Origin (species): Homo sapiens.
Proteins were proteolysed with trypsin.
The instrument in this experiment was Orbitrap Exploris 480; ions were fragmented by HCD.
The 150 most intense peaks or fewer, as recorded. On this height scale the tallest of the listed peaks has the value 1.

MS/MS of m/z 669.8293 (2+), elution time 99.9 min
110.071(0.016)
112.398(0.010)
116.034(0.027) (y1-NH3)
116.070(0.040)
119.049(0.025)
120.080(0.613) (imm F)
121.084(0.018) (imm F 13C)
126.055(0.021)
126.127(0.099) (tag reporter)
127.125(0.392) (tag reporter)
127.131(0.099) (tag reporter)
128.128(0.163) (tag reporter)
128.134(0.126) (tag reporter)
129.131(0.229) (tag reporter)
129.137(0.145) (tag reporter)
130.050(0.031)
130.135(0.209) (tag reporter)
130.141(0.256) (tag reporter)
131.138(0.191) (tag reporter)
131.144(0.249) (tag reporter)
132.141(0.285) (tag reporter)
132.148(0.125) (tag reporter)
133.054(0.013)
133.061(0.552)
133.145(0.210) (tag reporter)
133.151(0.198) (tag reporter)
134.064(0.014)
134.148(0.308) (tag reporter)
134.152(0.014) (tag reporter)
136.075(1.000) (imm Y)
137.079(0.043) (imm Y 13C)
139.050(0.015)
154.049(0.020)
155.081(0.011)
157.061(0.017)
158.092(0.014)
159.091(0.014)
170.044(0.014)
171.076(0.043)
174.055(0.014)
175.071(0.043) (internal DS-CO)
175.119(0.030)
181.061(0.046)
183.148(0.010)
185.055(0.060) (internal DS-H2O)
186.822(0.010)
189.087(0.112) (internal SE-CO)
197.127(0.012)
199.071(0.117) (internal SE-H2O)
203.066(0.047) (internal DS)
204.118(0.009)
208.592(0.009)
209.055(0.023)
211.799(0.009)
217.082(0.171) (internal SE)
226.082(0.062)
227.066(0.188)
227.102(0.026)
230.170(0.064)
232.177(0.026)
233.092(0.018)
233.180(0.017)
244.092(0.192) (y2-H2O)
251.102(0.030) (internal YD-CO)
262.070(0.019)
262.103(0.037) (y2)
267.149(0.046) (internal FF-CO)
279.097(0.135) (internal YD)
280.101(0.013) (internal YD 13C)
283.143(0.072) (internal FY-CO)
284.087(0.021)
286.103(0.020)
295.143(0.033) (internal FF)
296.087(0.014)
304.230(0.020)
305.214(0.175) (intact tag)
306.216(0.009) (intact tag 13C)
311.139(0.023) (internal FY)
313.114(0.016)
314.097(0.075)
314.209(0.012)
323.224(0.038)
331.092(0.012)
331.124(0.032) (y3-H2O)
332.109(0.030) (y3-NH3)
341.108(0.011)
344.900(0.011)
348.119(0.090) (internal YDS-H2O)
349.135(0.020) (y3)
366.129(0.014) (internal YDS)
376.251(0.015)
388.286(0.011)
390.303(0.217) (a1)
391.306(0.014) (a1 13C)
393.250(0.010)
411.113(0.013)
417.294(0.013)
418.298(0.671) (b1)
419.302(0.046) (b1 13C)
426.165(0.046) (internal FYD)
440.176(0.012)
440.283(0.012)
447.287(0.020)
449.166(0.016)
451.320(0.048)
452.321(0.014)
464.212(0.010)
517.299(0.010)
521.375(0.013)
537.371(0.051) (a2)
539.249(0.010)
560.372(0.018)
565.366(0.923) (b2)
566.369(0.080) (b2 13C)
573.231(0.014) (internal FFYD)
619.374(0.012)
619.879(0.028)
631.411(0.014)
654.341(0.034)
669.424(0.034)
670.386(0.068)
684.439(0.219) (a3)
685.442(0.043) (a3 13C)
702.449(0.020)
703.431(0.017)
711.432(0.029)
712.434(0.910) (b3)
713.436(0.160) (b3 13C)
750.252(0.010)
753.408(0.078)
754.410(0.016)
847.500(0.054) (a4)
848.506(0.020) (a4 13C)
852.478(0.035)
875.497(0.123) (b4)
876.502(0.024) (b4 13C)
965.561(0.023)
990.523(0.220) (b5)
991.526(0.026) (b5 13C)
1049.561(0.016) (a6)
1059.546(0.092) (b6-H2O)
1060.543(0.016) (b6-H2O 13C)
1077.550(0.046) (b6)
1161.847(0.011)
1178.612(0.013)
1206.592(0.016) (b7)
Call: [TMTpro]-IFFYDSEN (confidence 0.99)
PTMs: a TMTpro tag on the N-terminus; Molecular formula: C57[13C]7H88N10[15N]2O19; Calculated mass: 1337.6464 Da; Mass error: -1.8 ppm; Explained intensity: 81%; Bonds covered: 7 of 7; Taxon: Homo sapiens; Residues the ladder does not order: none